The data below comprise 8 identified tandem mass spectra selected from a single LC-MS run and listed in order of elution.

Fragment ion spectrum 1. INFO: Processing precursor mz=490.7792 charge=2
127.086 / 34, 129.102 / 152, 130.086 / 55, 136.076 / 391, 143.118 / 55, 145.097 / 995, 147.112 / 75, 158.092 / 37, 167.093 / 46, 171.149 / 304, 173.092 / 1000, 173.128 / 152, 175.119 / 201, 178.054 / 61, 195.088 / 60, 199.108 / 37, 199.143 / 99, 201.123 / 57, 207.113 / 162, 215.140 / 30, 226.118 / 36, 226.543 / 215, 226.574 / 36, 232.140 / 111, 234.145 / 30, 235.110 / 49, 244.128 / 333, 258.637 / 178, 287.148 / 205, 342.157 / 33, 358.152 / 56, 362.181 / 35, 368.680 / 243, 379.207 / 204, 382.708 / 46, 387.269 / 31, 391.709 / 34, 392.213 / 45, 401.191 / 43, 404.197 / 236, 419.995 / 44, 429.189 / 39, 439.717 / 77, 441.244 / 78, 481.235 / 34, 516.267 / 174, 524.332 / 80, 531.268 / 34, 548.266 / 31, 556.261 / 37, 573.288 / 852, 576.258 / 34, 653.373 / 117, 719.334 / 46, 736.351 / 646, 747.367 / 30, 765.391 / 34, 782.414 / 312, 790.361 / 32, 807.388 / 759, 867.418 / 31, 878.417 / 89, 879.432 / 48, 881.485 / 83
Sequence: VVEEHVLR
Confidence: 0.90
Modified residues: none
Formula: C43H73N13O13
Organism: Fervidobacterium changbaicum
Peptide ends: one end was not made by the enzyme
Interpreted peaks: [(158.092, "y1-NH3"), (171.149, "a2"), (175.119, "y1"), (199.143, "b2"), (382.708, "y6-H2O^2"), (387.269, "y3"), (391.709, "y6^2"), (441.244, "y7^2"), (524.332, "y4"), (653.373, "y5"), (765.391, "y6-NH3"), (782.414, "y6"), (881.485, "y7")]

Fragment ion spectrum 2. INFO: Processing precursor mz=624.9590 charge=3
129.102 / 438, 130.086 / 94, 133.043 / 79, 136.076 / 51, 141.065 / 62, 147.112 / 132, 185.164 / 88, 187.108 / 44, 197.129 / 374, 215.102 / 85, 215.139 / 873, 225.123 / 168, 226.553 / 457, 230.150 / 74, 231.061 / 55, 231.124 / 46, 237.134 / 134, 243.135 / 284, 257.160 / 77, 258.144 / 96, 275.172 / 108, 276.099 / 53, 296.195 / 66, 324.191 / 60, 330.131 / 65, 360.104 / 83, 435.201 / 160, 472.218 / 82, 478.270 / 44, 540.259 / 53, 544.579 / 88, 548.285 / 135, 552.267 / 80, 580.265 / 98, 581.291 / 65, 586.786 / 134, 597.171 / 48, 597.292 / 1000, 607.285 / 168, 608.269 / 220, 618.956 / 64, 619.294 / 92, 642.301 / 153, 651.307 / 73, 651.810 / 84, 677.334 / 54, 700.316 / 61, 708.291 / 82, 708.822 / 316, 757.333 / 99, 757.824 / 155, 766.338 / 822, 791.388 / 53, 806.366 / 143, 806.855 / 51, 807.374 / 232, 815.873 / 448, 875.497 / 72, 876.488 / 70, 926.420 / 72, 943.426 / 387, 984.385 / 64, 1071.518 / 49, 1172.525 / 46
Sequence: ELVDDETKHEELC[+57.0215]QK
Confidence: 0.99
Modified residues: carbamidomethylation on C13
Formula: C77H125N21O31S
Organism: Fervidobacterium changbaicum
Peptide ends: one end was not made by the enzyme
Interpreted peaks: [(129.102, "y1-H2O"), (130.086, "y1-NH3"), (133.043, "imm. C(cam)"), (147.112, "y1"), (187.108, "VD-CO internal"), (215.102, "VD internal"), (215.139, "a2"), (225.123, "b2-H2O"), (230.150, "TK internal"), (231.061, "DD internal"), (243.135, "b2"), (257.160, "y2-H2O"), (258.144, "y2-NH3"), (275.172, "y2"), (324.191, "b3-H2O"), (330.131, "VDD internal"), (360.104, "DDE internal"), (435.201, "y3"), (472.218, "y7^2"), (548.285, "y4"), (586.786, "y9^2"), (618.956, "parent-H2O^3"), (619.294, "parent-NH3^3"), (642.301, "y10-H2O^2"), (651.307, "y10^2"), (651.810, "y10^2 M+1"), (677.334, "y5"), (700.316, "y11-NH3^2"), (708.822, "y11^2"), (757.333, "y12-H2O^2"), (757.824, "y12-NH3^2"), (766.338, "y12^2"), (806.366, "y6"), (806.855, "y13-H2O^2"), (807.374, "y13-NH3^2"), (815.873, "y13^2"), (926.420, "y7-NH3"), (943.426, "y7"), (1071.518, "y8")]

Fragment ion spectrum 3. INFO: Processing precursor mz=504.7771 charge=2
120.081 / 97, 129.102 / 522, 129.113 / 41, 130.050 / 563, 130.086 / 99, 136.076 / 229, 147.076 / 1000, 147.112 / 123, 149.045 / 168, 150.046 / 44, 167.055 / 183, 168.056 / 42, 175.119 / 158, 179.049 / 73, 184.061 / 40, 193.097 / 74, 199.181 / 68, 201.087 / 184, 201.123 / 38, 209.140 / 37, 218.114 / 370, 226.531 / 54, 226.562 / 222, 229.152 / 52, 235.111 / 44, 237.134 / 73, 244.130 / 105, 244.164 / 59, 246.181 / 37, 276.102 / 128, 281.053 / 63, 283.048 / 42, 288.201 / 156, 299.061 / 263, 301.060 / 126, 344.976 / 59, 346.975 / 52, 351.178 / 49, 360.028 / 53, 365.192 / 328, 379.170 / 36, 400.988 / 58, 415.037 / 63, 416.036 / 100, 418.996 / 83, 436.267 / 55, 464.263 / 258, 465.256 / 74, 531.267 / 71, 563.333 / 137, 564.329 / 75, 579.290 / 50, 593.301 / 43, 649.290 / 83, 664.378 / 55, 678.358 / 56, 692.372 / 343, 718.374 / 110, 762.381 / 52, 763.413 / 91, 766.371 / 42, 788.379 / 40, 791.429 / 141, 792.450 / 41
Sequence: INHVVEVAQ
Confidence: 0.99
Modified residues: none
Formula: C44H73N13O14
Organism: Fervidobacterium changbaicum
Peptide ends: one end was not made by the enzyme
Interpreted peaks: [(130.050, "y1-NH3"), (147.076, "y1"), (201.087, "y2-NH3"), (209.140, "HV-CO internal"), (218.114, "y2"), (237.134, "HV internal"), (351.178, "NHV internal"), (365.192, "b3"), (436.267, "a4"), (464.263, "b4"), (563.333, "b5"), (664.378, "a6"), (692.372, "b6"), (763.413, "y7-H2O")]

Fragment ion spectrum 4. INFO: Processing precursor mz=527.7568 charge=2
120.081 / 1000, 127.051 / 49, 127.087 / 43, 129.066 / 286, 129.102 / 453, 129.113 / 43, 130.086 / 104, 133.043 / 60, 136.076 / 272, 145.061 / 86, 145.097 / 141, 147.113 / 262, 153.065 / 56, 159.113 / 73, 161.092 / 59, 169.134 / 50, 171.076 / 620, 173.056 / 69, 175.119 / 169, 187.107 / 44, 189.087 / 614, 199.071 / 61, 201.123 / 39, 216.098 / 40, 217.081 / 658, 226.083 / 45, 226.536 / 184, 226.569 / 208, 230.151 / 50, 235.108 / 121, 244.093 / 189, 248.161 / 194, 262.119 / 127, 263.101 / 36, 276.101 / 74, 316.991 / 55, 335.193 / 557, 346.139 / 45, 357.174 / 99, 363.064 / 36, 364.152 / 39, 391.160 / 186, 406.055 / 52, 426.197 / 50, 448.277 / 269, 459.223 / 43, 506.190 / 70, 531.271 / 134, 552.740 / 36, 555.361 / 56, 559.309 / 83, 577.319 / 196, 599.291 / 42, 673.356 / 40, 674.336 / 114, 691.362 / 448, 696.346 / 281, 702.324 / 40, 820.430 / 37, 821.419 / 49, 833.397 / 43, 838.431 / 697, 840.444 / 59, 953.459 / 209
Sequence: TDFNEISTK
Confidence: 0.99
Modified residues: none
Formula: C45H71N11O18
Organism: Fervidobacterium changbaicum
Peptide ends: one end was not made by the enzyme
Interpreted peaks: [(120.081, "imm. F"), (129.102, "y1-H2O"), (130.086, "y1-NH3"), (147.113, "y1"), (189.087, "a2"), (199.071, "b2-H2O"), (201.123, "IS internal"), (216.098, "NE-CO internal"), (217.081, "b2"), (226.083, "NE-H2O internal"), (230.151, "y2-H2O"), (235.108, "DF-CO internal"), (244.093, "NE internal"), (248.161, "y2"), (262.119, "FN internal"), (263.101, "DF internal"), (335.193, "y3"), (346.139, "b3-H2O"), (364.152, "b3"), (391.160, "FNE internal"), (448.277, "y4"), (506.190, "DFNE internal"), (559.309, "y5-H2O"), (577.319, "y5"), (673.356, "y6-H2O"), (674.336, "y6-NH3"), (691.362, "y6"), (838.431, "y7"), (953.459, "y8")]

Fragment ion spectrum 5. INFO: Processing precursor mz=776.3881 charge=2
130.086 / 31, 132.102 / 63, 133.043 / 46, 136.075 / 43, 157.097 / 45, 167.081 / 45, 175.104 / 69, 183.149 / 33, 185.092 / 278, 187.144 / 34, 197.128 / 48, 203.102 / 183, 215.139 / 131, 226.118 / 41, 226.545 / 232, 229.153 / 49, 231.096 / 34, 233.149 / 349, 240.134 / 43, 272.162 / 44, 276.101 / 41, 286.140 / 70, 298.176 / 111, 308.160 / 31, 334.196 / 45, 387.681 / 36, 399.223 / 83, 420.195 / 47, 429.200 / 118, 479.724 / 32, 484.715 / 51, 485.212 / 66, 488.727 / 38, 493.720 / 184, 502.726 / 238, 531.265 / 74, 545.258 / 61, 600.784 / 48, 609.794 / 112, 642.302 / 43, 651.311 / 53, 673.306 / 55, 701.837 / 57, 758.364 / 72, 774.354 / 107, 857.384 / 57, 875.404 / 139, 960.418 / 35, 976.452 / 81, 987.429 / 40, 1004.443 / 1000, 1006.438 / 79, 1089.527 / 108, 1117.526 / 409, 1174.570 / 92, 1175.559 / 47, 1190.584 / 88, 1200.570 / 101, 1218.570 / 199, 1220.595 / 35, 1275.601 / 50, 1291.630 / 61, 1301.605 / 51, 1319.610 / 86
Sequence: C[+57.0215]LRDQTTEITTTL
Confidence: 0.99
Modified residues: carbamidomethylation on C1
Formula: C63H110N18O25S
Organism: Fervidobacterium changbaicum
Peptide ends: one end was not made by the enzyme
Interpreted peaks: [(132.102, "y1"), (133.043, "a1"), (185.092, "TT-H2O internal"), (203.102, "TT internal"), (215.139, "y2-H2O"), (231.096, "TE internal"), (233.149, "y2"), (334.196, "y3"), (387.681, "b6^2"), (429.200, "b7-H2O^2"), (493.720, "b8-H2O^2"), (502.726, "b8^2"), (600.784, "b10-H2O^2"), (609.794, "b10^2"), (651.311, "b11-H2O^2"), (673.306, "b5"), (701.837, "b12-H2O^2"), (774.354, "b6"), (857.384, "b7-H2O"), (875.404, "b7"), (976.452, "a8"), (1004.443, "b8"), (1089.527, "a9"), (1117.526, "b9"), (1190.584, "a10"), (1200.570, "b10-H2O"), (1218.570, "b10"), (1291.630, "a11"), (1301.605, "b11-H2O"), (1319.610, "b11")]

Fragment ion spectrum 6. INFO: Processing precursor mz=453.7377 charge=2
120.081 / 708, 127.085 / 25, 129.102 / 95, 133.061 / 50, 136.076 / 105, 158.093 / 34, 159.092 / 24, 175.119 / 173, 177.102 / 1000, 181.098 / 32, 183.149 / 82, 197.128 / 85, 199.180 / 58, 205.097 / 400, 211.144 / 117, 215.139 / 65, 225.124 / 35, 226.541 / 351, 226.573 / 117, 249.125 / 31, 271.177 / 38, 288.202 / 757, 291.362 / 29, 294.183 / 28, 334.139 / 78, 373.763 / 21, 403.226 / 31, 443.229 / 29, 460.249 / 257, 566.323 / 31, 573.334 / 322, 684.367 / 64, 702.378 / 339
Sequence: GFELGDLR
Confidence: 0.99
Modified residues: none
Formula: C40H63N11O13
Organism: Fervidobacterium changbaicum
Peptide ends: one end was not made by the enzyme
Interpreted peaks: [(120.081, "imm. F"), (158.093, "y1-NH3"), (175.119, "y1"), (177.102, "a2"), (205.097, "b2"), (271.177, "y2-NH3"), (288.202, "y2"), (334.139, "b3"), (403.226, "y3"), (443.229, "y4-NH3"), (460.249, "y4"), (573.334, "y5"), (684.367, "y6-H2O"), (702.378, "y6")]

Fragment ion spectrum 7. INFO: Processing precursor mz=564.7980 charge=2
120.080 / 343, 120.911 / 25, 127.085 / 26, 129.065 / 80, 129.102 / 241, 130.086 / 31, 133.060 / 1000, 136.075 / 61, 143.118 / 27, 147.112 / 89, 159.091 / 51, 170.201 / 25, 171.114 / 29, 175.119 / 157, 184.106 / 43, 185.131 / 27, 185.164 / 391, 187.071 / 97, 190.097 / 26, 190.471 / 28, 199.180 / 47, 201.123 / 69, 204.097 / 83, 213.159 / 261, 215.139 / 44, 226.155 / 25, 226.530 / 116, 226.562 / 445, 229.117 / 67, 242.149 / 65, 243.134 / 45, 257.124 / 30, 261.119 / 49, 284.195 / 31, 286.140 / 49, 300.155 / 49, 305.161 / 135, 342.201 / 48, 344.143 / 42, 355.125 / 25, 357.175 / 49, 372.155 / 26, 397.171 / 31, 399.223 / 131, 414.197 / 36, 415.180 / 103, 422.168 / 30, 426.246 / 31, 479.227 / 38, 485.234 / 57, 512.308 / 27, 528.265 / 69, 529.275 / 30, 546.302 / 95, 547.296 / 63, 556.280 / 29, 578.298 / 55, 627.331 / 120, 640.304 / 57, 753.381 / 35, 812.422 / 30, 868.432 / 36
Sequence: LVADIDLQGAN
Confidence: 0.99
Modified residues: none
Formula: C48H81N13O18
Organism: Fervidobacterium changbaicum
Peptide ends: one end was not made by the enzyme
Interpreted peaks: [(129.065, "GA internal"), (133.060, "y1"), (143.118, "VA-CO internal"), (171.114, "VA internal"), (185.164, "a2"), (187.071, "y2-NH3"), (201.123, "DI-CO internal"), (204.097, "y2"), (213.159, "b2"), (229.117, "DI internal"), (242.149, "LQ internal"), (257.124, "QGA internal"), (261.119, "y3"), (284.195, "b3"), (286.140, "VAD internal"), (300.155, "ADI internal"), (342.201, "IDL internal"), (344.143, "DID internal"), (357.175, "DLQ internal"), (372.155, "y4-NH3"), (399.223, "b4"), (414.197, "DLQG internal"), (415.180, "ADID internal"), (485.234, "y5-NH3"), (512.308, "b5"), (556.280, "parent-NH3^2"), (627.331, "b6")]

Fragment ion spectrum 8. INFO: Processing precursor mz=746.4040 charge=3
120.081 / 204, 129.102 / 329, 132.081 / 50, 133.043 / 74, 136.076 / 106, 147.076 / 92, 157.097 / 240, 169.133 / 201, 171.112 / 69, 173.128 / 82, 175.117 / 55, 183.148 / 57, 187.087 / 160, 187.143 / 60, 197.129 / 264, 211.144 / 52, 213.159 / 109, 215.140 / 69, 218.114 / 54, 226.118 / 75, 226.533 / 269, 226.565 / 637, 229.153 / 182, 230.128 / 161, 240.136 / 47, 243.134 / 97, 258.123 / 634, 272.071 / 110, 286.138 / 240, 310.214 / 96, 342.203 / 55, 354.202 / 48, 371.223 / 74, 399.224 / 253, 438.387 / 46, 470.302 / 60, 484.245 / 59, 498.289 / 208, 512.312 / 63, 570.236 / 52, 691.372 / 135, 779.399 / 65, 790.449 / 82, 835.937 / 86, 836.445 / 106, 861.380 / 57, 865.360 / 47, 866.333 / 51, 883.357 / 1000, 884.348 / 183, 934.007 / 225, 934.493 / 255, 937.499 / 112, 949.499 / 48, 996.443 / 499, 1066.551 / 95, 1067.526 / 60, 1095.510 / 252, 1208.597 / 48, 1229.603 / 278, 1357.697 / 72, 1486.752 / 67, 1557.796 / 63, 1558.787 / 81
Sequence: AWIPVIAEKYEFVNSTTLR
Confidence: 0.99
Modified residues: none
Formula: C105H161N25O29
Organism: Fervidobacterium changbaicum
Peptide ends: one end was not made by the enzyme
Interpreted peaks: [(120.081, "imm. F"), (136.076, "imm. Y"), (175.117, "y1"), (230.128, "a2"), (258.123, "b2"), (310.214, "IPV internal"), (691.372, "y6"), (779.399, "y13^2"), (790.449, "y7"), (835.937, "y14^2"), (836.445, "y14^2 M+1"), (934.007, "y16^2"), (937.499, "y8"), (1066.551, "y9"), (1229.603, "y10"), (1357.697, "y11"), (1486.752, "y12"), (1557.796, "y13"), (1558.787, "y13 M+1")]

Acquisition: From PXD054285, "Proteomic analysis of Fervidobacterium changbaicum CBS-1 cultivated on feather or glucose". Sample organism: Fervidobacterium changbaicum. Conditions of this sample: strain: CBS-1; genome: CP026721. Proteins were digested with trypsin. For these measurements the instrument was Orbitrap Exploris 480.